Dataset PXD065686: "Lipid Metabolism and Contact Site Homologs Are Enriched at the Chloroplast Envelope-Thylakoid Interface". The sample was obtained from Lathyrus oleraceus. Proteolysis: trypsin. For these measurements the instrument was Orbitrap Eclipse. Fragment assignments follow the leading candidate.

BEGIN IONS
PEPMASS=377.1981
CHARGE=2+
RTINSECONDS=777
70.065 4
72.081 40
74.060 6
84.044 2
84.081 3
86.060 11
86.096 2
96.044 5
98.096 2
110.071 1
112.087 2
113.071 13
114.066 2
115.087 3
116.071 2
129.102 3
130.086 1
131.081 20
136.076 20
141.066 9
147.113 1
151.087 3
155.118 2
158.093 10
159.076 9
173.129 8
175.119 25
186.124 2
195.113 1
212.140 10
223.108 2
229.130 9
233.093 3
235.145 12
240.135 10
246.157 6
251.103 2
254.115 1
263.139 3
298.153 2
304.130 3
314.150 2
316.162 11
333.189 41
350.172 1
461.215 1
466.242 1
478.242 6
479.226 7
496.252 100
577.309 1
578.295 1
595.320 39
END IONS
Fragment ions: y1 (175.119), y2 (246.157), y3 (333.189), y4 (496.252), y5 (595.320), b2 (159.076), y1-NH3 (158.093), y2-NH3 (229.130), y3-NH3 (316.162), y4-H2O (478.242), y4-NH3 (479.226), y5-H2O (577.309), y5-NH3 (578.295), b2-H2O (141.066), b3-H2O (240.135), a2 (131.081), internal-YS-CO (223.108), internal-YS-H2O (233.093), internal-VY-CO (235.145), internal-YS (251.103), internal-VY (263.139), internal-VYS (350.172), immonium V (72.081), immonium T (74.060), immonium R-NH3 (112.087), immonium Y (136.076)
Sequences that fit:
1) GTVYSAR: 0.99
Elemental formula: C32H52N10O11
Theoretical neutral mass: 752.3817 Da
Precursor error: -0.1 ppm
Intensity explained: 81%
Bonds covered: 5 of 6
Residues the ladder does not order: G1-T2